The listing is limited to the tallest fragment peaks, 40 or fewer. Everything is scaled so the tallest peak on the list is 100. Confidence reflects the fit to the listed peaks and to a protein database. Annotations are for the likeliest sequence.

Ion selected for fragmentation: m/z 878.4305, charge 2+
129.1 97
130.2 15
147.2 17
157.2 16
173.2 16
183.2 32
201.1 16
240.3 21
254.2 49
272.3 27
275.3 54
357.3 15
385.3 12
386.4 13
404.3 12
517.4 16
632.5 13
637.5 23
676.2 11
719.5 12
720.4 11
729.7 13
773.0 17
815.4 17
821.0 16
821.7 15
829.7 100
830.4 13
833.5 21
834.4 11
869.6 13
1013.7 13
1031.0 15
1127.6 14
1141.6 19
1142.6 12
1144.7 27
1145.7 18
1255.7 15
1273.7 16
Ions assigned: 147.2 (y1+ +K) | 275.3 (y2+ +K) | 404.3 (y3+ +E) | 517.4 (y4+ +L) | 632.5 (y5+ +D) | 719.5 (y6+ +S) | 833.5 (y7+ +N) | 201.1 (b2+ +IS) | 272.3 (b3+ +A) | 385.3 (b4+ +L) | 129.1 (y1-H2O+) | 386.4 (y3-H2O+) | 815.4 (y7-H2O+) | 1144.7 (y10-H3PO4+) | 1273.7 (y11-H3PO4+) | 637.5 (y11-H3PO4++) | 729.7 (y13-H3PO4++) | 773.0 (y14-H3PO4++) | 183.2 (b2-H2O+) | 254.2 (b3-H2O+) | 1141.6 (b11-H3PO4+) | 173.2 (a2+) | 357.3 (a4+) | 829.7 (parent-H3PO4++) | 869.6 (parent-H2O++) | 834.4 (y7+ 13C) | 1142.6 (b11-H3PO4+ 13C) | 1145.7 (y10-H3PO4+ 13C)
Putative IDs:
  ISALENS[Phospho]KNSDLEKK - 0.85
  ISALENSKNS[Phospho]DLEKK - 0.10
Precursor mass error: +0.7 ppm; Bond coverage: 10 of 14; Protein: Serine/threonine-protein kinase tousled-like 2 (TLK2, Q86UE8); Protein positions: 217-231; Taxon: Homo sapiens; Precursor neutral mass: 1754.846 Da

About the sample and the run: The origin of the sample is Homo sapiens. Conditions of this sample: strain: HEK293T; material: cell lysate, soluble fraction; genotype: overexpression of SFB-tagged TLK2 wild type; treatment: bait SFB-TLK2; time: 24 hours after transfection; medium: DMEM with 10% fetal bovine serum; extract: tandem affinity purification (streptavidin, S-protein). Instrument = Orbitrap Fusion. Fragment masses are of low resolution, good to about 0.5 m/z.